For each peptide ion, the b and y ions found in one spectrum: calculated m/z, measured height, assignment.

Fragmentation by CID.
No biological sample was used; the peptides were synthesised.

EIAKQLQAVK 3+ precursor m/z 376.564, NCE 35
BEGIN PEAKS
147.113[13] y1+
159.113[2] y3++
223.142[12] y4++
243.134[2] b2+
246.181[11] y2+
279.684[18] y5++
285.666[1] b5++
317.218[78] y3+
342.208[10] b6++
343.713[46] y6++
407.761[99] y7++
441.756[2] b8++
443.279[100] y8++
445.277[99] y4+
491.290[1] b9++
499.821[3] y9++
558.361[9] y5+
686.420[1] y6+
END PEAKS

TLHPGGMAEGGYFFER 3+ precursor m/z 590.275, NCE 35
BEGIN PEAKS
175.119[2] y1+
215.139[1] b2+
299.653[13] y4++
304.162[12] y2+
352.198[5] b3+
381.184[18] y5++
383.189[15] b8++
409.695[9] y6++
438.206[17] y7++
447.711[39] b9++
451.230[63] y3+
476.221[21] b10++
502.727[14] y8++
504.732[22] b11++
538.246[11] y9++
563.294[9] b6+
598.298[100] y4+
603.766[2] y10++
632.277[2] y11++
659.798[43] b13++
660.788[9] y12++
694.334[14] b7+
709.314[8] y13++
733.332[11] b14++
761.362[30] y5+
765.371[26] b8+
777.843[5] y14++
797.853[14] b15++
818.383[28] y6+
875.405[48] y7+
894.414[25] b9+
951.435[9] b10+
1004.447[6] y8+
1008.457[12] b11+
1171.520[6] b12+
END PEAKS

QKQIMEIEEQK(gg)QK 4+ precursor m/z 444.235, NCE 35
BEGIN PEAKS
129.084[3] b2++
147.113[5] y1+
249.655[2] b4++
257.161[6] b2+
259.158[6] y3++
275.171[20] y2+
301.823[26] y6+++
315.176[11] b5++
323.188[7] y4++
339.517[5] y7+++
379.697[9] b6++
382.531[2] y8+++
385.219[3] b3+
387.709[7] y5++
426.212[29] y9+++
452.230[5] y6++
463.906[4] y10+++
498.303[7] b4+
500.760[29] b8++
506.592[4] y11+++
508.772[45] y7++
517.309[36] y3+
543.275[10] b12+++
565.282[22] b9++
573.293[100] y8++
629.344[12] b5+
638.814[25] y9++
645.368[7] y4+
750.380[1] b11++
758.387[4] b6+
759.385[3] y11++
774.410[5] y5+
871.471[2] b7+
903.453[2] y6+
END PEAKS